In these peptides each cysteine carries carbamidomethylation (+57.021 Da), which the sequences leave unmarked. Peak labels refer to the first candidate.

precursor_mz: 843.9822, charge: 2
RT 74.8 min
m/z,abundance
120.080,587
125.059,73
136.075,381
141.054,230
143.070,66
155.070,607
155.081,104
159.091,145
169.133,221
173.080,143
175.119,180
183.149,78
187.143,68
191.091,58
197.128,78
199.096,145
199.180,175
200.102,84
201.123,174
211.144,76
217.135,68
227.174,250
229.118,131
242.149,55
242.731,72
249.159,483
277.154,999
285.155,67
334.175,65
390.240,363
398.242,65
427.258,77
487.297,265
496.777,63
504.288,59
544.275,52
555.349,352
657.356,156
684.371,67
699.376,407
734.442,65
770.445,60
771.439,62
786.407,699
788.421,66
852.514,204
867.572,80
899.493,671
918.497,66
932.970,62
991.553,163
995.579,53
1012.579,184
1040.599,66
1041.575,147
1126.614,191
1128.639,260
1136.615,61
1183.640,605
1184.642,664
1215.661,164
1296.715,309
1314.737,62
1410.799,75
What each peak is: y1 = 175.12 | y4 = 487.30 | y6 = 699.38 | y7 = 786.41 | y8 = 899.49 | y9 = 1012.58 | y10 = 1126.61 | y11 = 1183.64 | y12 = 1296.72 | b2 = 277.15 | b3 = 390.24 | b6-NH3 = 657.36 | b7-NH3 = 770.45 | a2 = 249.16 | LL-CO internal = 199.18 | LS internal = 201.12 | LL internal = 227.17 | LGN internal = 285.16 | LLGN internal = 398.24 | imm(Y) = 136.08 | y11 13C = 1184.64
Plausible peptides:
- YLLLGNLLSPDNVVR via the M+1 peak (90%)
Formula: C77H128N20O22; Calculated monoisotopic mass: 1684.9512 Da; Share of listed intensity explained: 57%; Protein: Importin-5 (IPO5, O00410); Organism: Homo sapiens; Neutral mass: 1685.950 Da (M+1 peak); Stretches of unproven order: Y1-L2, P10-D11, N12-V14

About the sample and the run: Species sampled: Homo sapiens. Conditions of this sample: strain: HCA2-hTert; material: primary fibroblasts; genotype: ATG5 knockout; treatment: heavy SILAC labeling (13C6 Arg, 13C6 Lys); time: 4 days of labeling; medium: SILAC MEM with 15% dialyzed FBS; setting: confluent quiescent culture; fraction: 8. For these spectra the fragmentation method was HCD.